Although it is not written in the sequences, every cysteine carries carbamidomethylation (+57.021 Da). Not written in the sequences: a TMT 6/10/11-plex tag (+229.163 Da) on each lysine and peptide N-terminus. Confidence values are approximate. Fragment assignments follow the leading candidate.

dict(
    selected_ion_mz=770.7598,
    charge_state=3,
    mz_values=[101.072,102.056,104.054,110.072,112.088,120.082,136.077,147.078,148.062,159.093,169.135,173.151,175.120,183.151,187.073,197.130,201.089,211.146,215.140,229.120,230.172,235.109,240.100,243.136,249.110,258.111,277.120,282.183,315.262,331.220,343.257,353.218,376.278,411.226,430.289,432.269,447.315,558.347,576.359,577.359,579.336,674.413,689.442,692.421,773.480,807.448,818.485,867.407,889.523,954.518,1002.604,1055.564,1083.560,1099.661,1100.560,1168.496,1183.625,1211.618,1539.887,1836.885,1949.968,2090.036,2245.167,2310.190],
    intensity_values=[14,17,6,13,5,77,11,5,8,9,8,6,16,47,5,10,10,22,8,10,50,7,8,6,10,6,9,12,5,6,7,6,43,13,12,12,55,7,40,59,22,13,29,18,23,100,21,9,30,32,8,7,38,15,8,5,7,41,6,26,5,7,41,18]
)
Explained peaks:
m/z 376.278: y1 +K
m/z 447.315: y2 +A
m/z 576.359: y3 +E
m/z 689.442: y4 +L
m/z 818.485: y5 +E
m/z 889.523: y6 +A
m/z 1002.604: y7 +I
m/z 1099.661: y8 +P
m/z 331.220: b1 +T
m/z 432.269: b2 +T
m/z 579.336: b3 +F
m/z 692.421: b4 +L
m/z 807.448: b5 +D
m/z 954.518: b6 +F
m/z 1083.560: b7 +E
m/z 1211.618: b8 +Q
m/z 430.289: y2-NH3
m/z 558.347: y3-H2O
m/z 674.413: b4-H2O
m/z 1055.564: a7
m/z 1183.625: a8
m/z 183.151: internal-PI-CO
m/z 201.089: internal-AE
m/z 211.146: internal-PI
m/z 215.140: internal-EL-CO
m/z 229.120: internal-LD
m/z 240.100: internal-EQ-H2O
m/z 243.136: internal-EL
m/z 258.111: internal-EQ
m/z 277.120: internal-FE
m/z 282.183: internal-PIA
m/z 411.226: internal-PIAE
m/z 101.072: immonium Q
m/z 102.056: immonium E
m/z 120.082: immonium F
m/z 230.172: intact tag
First choice: TTFLDFEQPIAELEAK
Confidence in the match: 99%
Modifications: only the fixed ones | Precursor error: +0.7 ppm | Explained intensity: 71% | Source protein: Acetyl-coenzyme A carboxylase carboxyl transferase subunit alpha (accA, Q0KCA7) | Location: 3-18 | Stretches of unproven order: none

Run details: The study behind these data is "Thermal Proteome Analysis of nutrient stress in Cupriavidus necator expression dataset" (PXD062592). The sample was taken from Cupriavidus necator H16. Protease for the digest: trypsin. Instrument used: Q Exactive. These are deconvoluted peaks, so an ion of higher charge, the precursor included, can appear at its 1+ m/z.